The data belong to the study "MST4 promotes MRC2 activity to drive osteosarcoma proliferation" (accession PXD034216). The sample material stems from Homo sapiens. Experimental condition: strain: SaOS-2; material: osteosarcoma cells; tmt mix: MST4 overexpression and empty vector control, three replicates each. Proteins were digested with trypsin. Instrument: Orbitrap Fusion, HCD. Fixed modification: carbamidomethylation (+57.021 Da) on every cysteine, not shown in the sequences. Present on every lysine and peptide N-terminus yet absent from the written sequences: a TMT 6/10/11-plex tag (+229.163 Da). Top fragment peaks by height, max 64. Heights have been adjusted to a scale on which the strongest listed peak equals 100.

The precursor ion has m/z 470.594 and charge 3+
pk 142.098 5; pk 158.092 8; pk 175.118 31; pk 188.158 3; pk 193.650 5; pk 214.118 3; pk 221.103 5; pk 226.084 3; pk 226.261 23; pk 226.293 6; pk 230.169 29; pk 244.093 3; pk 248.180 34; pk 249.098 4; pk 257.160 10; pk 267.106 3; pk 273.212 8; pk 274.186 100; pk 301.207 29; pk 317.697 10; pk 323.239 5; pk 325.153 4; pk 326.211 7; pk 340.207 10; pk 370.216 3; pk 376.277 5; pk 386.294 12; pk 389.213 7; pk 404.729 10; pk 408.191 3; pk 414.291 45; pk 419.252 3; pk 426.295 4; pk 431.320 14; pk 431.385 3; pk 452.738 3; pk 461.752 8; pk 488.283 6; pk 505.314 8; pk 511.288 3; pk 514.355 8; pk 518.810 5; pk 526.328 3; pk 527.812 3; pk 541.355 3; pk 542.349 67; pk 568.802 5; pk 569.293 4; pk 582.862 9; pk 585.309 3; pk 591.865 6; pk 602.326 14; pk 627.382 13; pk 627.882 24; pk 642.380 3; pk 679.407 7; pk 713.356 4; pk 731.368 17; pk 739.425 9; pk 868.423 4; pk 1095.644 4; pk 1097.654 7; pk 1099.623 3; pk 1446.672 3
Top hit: AIQHENVDVR
Confidence: confident
PTMs: only the fixed ones; Formula: C57[13C]4H101N18[15N]O19; Bond coverage: 9 of 9; Protein match: Serine/threonine-protein kinase ATR (ATR, Q13535); Location: 1291-1300; Species: Homo sapiens
Ion assignments: 175.118 -> y1; 274.186 -> y2; 389.213 -> y3; 488.283 -> y4; 602.326 -> y5; 731.368 -> y6; 868.423 -> y7; 301.207 -> b1; 414.291 -> b2; 542.349 -> b3; 679.407 -> b4; 340.207 -> b4^2; 404.729 -> b5^2; 461.752 -> b6^2; 511.288 -> b7^2; 568.802 -> b8^2; 158.092 -> y1-17; 257.160 -> y2-17; 713.356 -> y6-18; 452.738 -> b6-18^2; 273.212 -> a1; 386.294 -> a2; 514.355 -> a3; 214.118 -> int. NV; 226.084 -> int. EN-18; 244.093 -> int. EN; 249.098 -> int. HE-18; 267.106 -> int. HE; 230.169 -> cleaved tag